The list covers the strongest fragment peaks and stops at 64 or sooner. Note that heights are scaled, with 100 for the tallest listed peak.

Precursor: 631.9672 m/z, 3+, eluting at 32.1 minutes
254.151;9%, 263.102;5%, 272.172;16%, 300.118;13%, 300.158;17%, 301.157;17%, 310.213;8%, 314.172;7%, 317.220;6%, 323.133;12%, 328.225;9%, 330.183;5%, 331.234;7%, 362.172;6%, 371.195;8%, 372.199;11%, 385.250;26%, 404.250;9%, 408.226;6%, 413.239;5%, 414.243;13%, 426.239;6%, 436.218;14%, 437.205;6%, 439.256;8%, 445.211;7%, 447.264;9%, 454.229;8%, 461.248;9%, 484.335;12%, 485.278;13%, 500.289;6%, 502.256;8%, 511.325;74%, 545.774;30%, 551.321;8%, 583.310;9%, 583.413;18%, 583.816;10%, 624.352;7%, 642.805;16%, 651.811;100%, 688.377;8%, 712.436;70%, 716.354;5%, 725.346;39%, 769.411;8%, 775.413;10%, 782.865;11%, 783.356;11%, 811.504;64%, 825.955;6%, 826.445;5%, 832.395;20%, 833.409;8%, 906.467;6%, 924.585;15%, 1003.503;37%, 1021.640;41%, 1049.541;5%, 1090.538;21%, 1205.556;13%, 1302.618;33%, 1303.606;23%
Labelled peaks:
- y3 +LGK, 317.220
- y4 +S, 404.250
- y5 +F, 551.321
- y6 +H, 688.377
- y7 +S, 775.413
- y8 +M, 906.467
- y9 +P, 1003.503
- y9++, 502.256
- y10 +S, 1090.538
- y10++, 545.774
- y11 +D, 1205.556
- y12 +P, 1302.618
- y12++, 651.811
- y13++ +F, 725.346
- y14++ +D, 782.865
- y15++ +V, 832.395
- b3 +MVV, 330.183
- b4 +D, 445.211
- y12-H2O++, 642.805
- y13-H2O++, 716.354
- int. PDS, 300.118
- int. VVD, 314.172
- int. VDF, 362.172
Shortlist:
1. MVVDFPDSPMSHFSLGK: 0.99
Calculated monoisotopic mass: 1892.8801 Da; Mass error: -0.2 ppm; Matched intensity: 40%; Backbone bonds with an ion: 13 of 16; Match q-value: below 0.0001; Protein match: Tetratricopeptide repeat protein (MXAN_1241, Q1DCX3)
Further peaks fit a co-eluting peptide: ENPLVEVVLPR/2 at m/z 632.87, with y2 272.172, b4 454.229, y6 712.436, y7 811.504, y8 924.585, y9 1021.640

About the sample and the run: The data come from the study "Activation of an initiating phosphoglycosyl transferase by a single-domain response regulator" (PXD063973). Sample: Myxococcus xanthus DK 1622. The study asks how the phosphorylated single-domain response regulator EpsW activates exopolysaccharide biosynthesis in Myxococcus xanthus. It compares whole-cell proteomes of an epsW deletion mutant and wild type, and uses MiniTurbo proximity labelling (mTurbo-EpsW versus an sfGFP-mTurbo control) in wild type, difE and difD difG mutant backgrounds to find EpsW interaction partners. Sample conditions: strain: DK1622 background; material: cells. Digestion enzyme: trypsin. Spectra were acquired by HCD fragmentation; the instrument was Orbitrap Exploris 480.